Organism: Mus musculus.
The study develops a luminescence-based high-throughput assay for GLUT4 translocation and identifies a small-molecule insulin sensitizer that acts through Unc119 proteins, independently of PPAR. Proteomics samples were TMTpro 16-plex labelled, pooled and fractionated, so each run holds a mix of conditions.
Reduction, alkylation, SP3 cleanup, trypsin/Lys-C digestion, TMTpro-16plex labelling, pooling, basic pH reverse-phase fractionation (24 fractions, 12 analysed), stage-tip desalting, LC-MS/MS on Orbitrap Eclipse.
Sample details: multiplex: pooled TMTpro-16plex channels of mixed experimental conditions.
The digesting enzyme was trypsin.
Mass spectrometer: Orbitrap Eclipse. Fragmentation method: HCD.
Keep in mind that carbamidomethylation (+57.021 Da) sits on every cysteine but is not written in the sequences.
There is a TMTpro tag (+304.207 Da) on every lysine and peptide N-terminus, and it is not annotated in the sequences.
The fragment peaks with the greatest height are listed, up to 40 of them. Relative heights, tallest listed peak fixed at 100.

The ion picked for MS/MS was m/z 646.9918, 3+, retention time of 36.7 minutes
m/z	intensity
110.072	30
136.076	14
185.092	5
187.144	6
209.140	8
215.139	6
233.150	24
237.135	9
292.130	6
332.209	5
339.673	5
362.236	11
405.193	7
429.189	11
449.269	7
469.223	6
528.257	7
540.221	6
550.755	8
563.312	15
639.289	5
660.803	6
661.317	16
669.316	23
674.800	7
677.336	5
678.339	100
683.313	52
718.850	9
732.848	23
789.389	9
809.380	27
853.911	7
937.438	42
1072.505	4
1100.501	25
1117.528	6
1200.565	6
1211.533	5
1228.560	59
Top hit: GSNDMQYQHVIETL
Posterior probability: 99%
PTMs: only the fixed ones | Elemental formula: C77[13C]7H132N20[15N]2O28S | Theoretical neutral mass: 1937.9478 Da | Precursor mass error: +3.0 ppm | From protein: T-complex protein 1 subunit epsilon (Cct5, P80316) | Protein positions: 497-510 | Species: Mus musculus | Measured neutral mass: 1937.954 Da | Order taken from the database: T13-L14
Peak assignments:
* 110.072 = imm(H)
* 136.076 = imm(Y)
* 209.140 = int. HV-CO
* 215.139 = y2-H2O
* 233.150 = y2
* 237.135 = int. HV
* 292.130 = int. QY
* 362.236 = b1
* 429.189 = int. YQH
* 449.269 = b2
* 528.257 = int. YQHV
* 563.312 = b3
* 661.317 = b4-NH3
* 674.800 = b9-NH3^2
* 678.339 = b4
* 683.313 = b9^2
* 732.848 = b10^2
* 789.389 = b11^2
* 809.380 = b5
* 853.911 = b12^2
* 937.438 = b6
* 1072.505 = a7
* 1100.501 = b7
* 1200.565 = a8
* 1211.533 = b8-NH3
* 1228.560 = b8